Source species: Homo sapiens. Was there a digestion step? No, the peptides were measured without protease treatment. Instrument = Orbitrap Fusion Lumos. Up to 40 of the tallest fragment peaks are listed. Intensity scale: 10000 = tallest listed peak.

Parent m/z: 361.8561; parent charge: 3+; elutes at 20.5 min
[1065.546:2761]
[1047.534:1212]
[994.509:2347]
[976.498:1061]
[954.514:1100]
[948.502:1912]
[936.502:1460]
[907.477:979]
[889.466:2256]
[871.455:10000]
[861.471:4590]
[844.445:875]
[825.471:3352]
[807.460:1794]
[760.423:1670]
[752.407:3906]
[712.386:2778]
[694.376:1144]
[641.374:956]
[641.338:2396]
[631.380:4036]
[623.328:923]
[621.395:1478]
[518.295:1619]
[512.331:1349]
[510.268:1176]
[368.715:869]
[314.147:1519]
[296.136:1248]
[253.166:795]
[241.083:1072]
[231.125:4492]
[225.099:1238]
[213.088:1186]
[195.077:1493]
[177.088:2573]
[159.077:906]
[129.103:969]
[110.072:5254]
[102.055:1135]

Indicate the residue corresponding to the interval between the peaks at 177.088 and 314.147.
The spacing comes out at 137.059. That corresponds to histidine (H), residue mass 137.059.

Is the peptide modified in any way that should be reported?
No reportable modification.

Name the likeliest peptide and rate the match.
{"EELRNKHSA": 0.99}

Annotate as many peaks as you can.
a1 102.055
imm. H 110.072
y2-H2O 159.077
y2 177.088
int(HS) 225.099
b2-H2O 241.083
y3-H2O 296.136
y3 314.147
b4-H2O 510.268
int(LRNK) 512.331
y6-H2O 694.376
y6 712.386
b6-H2O 752.407
y7-H2O 807.460
y7 825.471
b7-H2O 889.466
b7 907.477
y8-H2O 936.502
y8 954.514
b8-H2O 976.498
b8 994.509

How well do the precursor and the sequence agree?
The theoretical m/z is 361.8562, which gives an error of -0.4 ppm.

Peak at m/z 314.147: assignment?
Ion y3 is the peak at m/z 314.147: the last 3 residues (HSA), charge 1+.

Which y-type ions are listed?
y2, y3, y6, y7 and y8.

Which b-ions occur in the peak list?
b7 and b8.